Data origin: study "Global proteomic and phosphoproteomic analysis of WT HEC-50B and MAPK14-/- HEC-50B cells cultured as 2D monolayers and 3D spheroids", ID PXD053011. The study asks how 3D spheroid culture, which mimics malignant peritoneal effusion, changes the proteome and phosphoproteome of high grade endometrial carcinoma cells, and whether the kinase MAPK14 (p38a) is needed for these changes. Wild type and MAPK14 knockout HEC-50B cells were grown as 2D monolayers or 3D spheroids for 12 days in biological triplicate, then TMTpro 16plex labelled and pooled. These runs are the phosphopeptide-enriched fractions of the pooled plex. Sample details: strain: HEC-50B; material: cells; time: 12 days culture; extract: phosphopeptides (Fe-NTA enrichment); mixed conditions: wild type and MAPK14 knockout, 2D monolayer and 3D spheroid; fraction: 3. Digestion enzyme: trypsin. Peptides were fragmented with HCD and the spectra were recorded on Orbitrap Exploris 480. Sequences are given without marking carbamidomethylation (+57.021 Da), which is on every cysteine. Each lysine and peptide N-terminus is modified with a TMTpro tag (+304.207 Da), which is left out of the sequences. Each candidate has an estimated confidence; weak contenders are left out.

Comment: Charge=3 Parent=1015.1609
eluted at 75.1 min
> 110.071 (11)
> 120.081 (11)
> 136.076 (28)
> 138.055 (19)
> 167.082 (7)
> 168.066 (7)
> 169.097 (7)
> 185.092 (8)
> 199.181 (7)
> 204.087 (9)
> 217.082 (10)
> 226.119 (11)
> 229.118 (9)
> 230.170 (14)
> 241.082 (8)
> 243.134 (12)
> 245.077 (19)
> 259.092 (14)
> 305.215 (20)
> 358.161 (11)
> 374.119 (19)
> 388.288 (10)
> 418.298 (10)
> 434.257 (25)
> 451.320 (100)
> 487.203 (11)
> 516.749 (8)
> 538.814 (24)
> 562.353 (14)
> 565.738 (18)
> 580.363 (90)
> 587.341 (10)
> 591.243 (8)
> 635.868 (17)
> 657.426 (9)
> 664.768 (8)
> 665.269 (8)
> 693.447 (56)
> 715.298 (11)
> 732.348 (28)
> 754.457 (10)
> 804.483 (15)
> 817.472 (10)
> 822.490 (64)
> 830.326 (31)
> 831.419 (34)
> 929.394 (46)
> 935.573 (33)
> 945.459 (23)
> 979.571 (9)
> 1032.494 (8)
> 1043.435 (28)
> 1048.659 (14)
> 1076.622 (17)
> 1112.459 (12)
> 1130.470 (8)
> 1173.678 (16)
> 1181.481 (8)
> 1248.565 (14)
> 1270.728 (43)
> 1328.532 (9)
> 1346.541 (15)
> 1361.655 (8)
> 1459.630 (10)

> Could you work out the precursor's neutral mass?
Mass (neutral) 3042.461 Da, computed as (m/z − 1.00728) × 3.

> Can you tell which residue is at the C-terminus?
K, that is, lysine.

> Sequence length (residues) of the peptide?
It contains 20 residues.

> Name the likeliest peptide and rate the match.
S[+79.9663]NEDVNSSELDEEYLIELEK
Chance of being right: 99%

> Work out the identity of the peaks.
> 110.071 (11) [?]
> 120.081 (11) [?]
> 136.076 (28) [immonium Y]
> 138.055 (19) [?]
> 167.082 (7) [?]
> 168.066 (7) [?]
> 169.097 (7) [?]
> 185.092 (8) [?]
> 199.181 (7) [?]
> 204.087 (9) [?]
> 217.082 (10) [internal SE]
> 226.119 (11) [?]
> 229.118 (9) [internal LD]
> 230.170 (14) [?]
> 241.082 (8) [internal EE-H2O]
> 243.134 (12) [internal EL]
> 245.077 (19) [internal ED]
> 259.092 (14) [internal EE]
> 305.215 (20) [whole tag]
> 358.161 (11) [internal ELD]
> 374.119 (19) [internal DEE]
> 388.288 (10) [?]
> 418.298 (10) [?]
> 434.257 (25) [?]
> 451.320 (100) [y_1]
> 487.203 (11) [internal ELDE]
> 516.749 (8) [?]
> 538.814 (24) [?]
> 562.353 (14) [y_2-H2O]
> 565.738 (18) [?]
> 580.363 (90) [y_2]
> 587.341 (10) [?]
> 591.243 (8) [?]
> 635.868 (17) [?]
> 657.426 (9) [?]
> 664.768 (8) [?]
> 665.269 (8) [?]
> 693.447 (56) [y_3]
> 715.298 (11) [b_3]
> 732.348 (28) [b_4-H3PO4]
> 754.457 (10) [?]
> 804.483 (15) [y_4-H2O]
> 817.472 (10) [?]
> 822.490 (64) [y_4]
> 830.326 (31) [b_4]
> 831.419 (34) [b_5-H3PO4]
> 929.394 (46) [b_5]
> 935.573 (33) [y_5]
> 945.459 (23) [b_6-H3PO4]
> 979.571 (9) [?]
> 1032.494 (8) [b_7-H3PO4]
> 1043.435 (28) [b_6]
> 1048.659 (14) [y_6]
> 1076.622 (17) [?]
> 1112.459 (12) [b_7-H2O]
> 1130.470 (8) [b_7]
> 1173.678 (16) [?]
> 1181.481 (8) [?]
> 1248.565 (14) [b_9-H3PO4]
> 1270.728 (43) [?]
> 1328.532 (9) [b_9-H2O]
> 1346.541 (15) [b_9]
> 1361.655 (8) [b_10-H3PO4]
> 1459.630 (10) [b_10]

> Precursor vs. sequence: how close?
The calculated m/z equals 1015.1558; accordingly, the error equals +5.0 ppm.